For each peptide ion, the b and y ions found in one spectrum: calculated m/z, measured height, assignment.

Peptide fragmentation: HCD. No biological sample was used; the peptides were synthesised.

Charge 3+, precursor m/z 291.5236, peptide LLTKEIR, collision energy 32
* <175.119, 659> (y1)
* <273.174, 90> (y4^2)
* <288.203, 999> (y2)
* <323.698, 60> (y5^2)
* <417.246, 949> (y3)
* <545.341, 689> (y4)
* <646.388, 619> (y5)

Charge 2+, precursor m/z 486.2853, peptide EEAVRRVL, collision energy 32
* <132.102, 200> (y1)
* <231.170, 80> (y2)
* <259.092, 320> (b2)
* <330.130, 100> (b3)
* <357.243, 999> (y6^2)
* <371.204, 569> (b6^2)
* <387.271, 170> (y3)
* <420.738, 420> (b7^2)
* <421.764, 809> (y7^2)
* <585.299, 50> (b5)
* <713.478, 40> (y6)

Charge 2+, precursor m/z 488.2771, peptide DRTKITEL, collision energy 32
* <132.102, 428> (y1)
* <261.145, 178> (y2)
* <272.135, 143> (b2)
* <307.685, 178> (b5^2)
* <358.208, 321> (b6^2)
* <362.192, 214> (y3)
* <373.183, 143> (b3)
* <422.730, 749> (b7^2)
* <430.764, 428> (y7^2)
* <501.278, 749> (b4)
* <614.362, 999> (b5)
* <715.410, 428> (b6)
* <844.452, 357> (b7)

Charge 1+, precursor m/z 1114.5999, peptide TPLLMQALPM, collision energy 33
* <199.108, 150> (b2)
* <247.111, 310> (y2)
* <312.192, 999> (b3)
* <360.195, 40> (y3)
* <425.276, 889> (b4)
* <556.316, 340> (b5)
* <684.375, 350> (b6)
* <755.412, 519> (b7)
* <868.496, 40> (b8)

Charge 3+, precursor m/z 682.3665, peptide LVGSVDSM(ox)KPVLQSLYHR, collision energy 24
* <175.119, 10> (y1)
* <213.160, 220> (b2)
* <270.181, 30> (b3)
* <312.178, 10> (y2)
* <357.213, 40> (b4)
* <402.212, 10> (y6^2)
* <456.282, 20> (b5)
* <458.754, 20> (y7^2)
* <475.241, 30> (y3)
* <556.814, 20> (y9^2)
* <571.309, 30> (b6)
* <621.842, 20> (b12^2)
* <675.357, 50> (y5)
* <685.871, 10> (b13^2)
* <694.379, 30> (y11^2)
* <729.387, 20> (b14^2)
* <737.895, 100> (y12^2)
* <795.409, 230> (y13^2)
* <803.416, 30> (y6)
* <844.943, 130> (y14^2)
* <888.459, 50> (y15^2)
* <916.500, 20> (y7)
* <916.970, 999> (y16^2)
* <966.504, 60> (y17^2)
* <1112.621, 40> (y9)